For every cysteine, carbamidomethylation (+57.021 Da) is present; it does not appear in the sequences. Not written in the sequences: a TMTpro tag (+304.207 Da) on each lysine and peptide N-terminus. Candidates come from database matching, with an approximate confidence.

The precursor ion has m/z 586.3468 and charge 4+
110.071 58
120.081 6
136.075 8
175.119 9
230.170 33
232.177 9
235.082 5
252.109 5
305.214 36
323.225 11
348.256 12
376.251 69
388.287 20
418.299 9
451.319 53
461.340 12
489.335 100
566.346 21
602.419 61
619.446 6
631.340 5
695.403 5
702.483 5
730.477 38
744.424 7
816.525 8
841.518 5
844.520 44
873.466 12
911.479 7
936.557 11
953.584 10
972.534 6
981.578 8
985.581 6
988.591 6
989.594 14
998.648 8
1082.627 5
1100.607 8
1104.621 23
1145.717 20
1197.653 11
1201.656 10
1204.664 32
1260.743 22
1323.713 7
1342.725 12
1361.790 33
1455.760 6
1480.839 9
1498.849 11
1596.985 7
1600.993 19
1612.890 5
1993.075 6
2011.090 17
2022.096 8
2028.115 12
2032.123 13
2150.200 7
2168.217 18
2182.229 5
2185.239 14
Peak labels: 451.32 = y(1) +K | 566.35 = y(2) +D | 998.65 = y(3) +K | 1145.72 = y(4) +F | 1260.74 = y(5) +D | 1361.79 = y(6) +T | 1498.85 = y(7) +H | 1612.89 = y(8) +N | 376.25 = b(1) +A | 489.34 = b(2) +I | 602.42 = b(3) +L | 730.48 = b(4) +Q | 844.52 = b(5) +N | 981.58 = b(6) +H | 1082.63 = b(7) +T | 1197.65 = b(8) +D | 1480.84 = y(7)-18 | 348.26 = a(1) | 461.34 = a(2) | 702.48 = a(4) | 816.53 = a(5) | 953.58 = a(6) | 252.11 = internal-NH | 695.40 = internal-DFK | 110.07 = immonium H | 120.08 = immonium F | 305.21 = whole tag
Proposed sequence: AILQNHTDFKDK [0.99]
Modified residues: only the fixed ones
Precursor error: +0.2 ppm
Bonds covered: 11 of 11
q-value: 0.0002
Species: Mus musculus
Observed mass: 2341.358 Da
Stretches of unproven order: none

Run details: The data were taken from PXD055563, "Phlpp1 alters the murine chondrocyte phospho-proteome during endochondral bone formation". The sample was obtained from Mus musculus. Sample details: material: chondrocytes; extract: total protein (unenriched); fraction: 01. The proteins had been digested by trypsin. For these measurements the instrument was Orbitrap Fusion Lumos.